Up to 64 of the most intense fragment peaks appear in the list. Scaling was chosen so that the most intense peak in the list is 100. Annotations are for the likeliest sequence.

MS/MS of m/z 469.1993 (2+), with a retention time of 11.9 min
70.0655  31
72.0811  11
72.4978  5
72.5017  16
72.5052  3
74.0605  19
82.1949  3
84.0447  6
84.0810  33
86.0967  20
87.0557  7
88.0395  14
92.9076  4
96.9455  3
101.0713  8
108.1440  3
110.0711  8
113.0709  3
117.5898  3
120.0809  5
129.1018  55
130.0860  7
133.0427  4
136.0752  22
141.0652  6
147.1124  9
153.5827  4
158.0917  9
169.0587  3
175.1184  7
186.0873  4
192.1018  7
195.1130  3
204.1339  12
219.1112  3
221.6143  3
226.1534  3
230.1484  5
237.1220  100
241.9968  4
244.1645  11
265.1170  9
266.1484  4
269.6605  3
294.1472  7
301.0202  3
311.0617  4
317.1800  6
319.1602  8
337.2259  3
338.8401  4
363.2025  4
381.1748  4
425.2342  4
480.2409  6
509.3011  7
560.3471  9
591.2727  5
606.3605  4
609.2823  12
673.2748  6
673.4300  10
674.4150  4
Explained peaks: 147.11 is y1 +K | 294.15 is y2 +M(+15.99) | 381.17 is y3 +S | 265.12 is b2 +TY | 129.10 is y1-H2O | 130.09 is y1-NH3 | 230.15 is y2-CH4SO | 317.18 is y3-CH4SO | 480.24 is y4-CH4SO | 609.28 is y5-CH4SO | 74.06 is a1 | 237.12 is a2 | 84.04 is immonium E-H2O | 84.08 is immonium K-NH3 | 136.08 is immonium Y
Candidate peptides:
1. TYEYSM(+15.99)K, 95%
Modifications: oxidation on M6
Chemical formula: C41H60N8O15S
Precursor error: -6.2 ppm
Intensity explained: 49%
Protein: Peptidase M48 domain-containing protein (NITMOv2_1069, A0A0K2G986)
Observed mass: 936.384 Da

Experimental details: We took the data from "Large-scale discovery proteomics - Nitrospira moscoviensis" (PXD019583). This one is from Nitrospira moscoviensis. Experimental condition: run type: fraction series; strain: M-1; genome: NZ_CP011801.1; material: cells; medium: NOB mineral salts medium with nitrite; setting: membrane bioreactor, steady state; extract: soluble protein fraction, high pH reversed-phase fractionated; fraction: high pH fraction 3. The sample was digested using trypsin. Note that the instrument was Q Exactive.